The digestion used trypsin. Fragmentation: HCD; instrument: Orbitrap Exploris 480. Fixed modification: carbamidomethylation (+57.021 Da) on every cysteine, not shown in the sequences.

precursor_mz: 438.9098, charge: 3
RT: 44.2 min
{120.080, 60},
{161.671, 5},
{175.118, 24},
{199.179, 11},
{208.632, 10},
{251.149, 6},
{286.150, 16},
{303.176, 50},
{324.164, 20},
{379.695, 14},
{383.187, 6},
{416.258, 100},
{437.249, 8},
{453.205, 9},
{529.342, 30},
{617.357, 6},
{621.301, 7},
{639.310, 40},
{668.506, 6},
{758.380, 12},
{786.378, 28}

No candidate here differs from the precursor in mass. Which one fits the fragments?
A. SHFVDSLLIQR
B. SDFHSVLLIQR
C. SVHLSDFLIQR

Best fit: C

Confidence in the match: almost certain
Explained peaks: Imm-F 120.080, y1 175.118, y3++ 208.632, int. HL 251.149, y2-NH3 286.150, y2 303.176, b3 324.164, y3 416.258, b4 437.249, int. HLSD 453.205, y4 529.342, b6-H2O 621.301, b6 639.310, a7 758.380, b7 786.378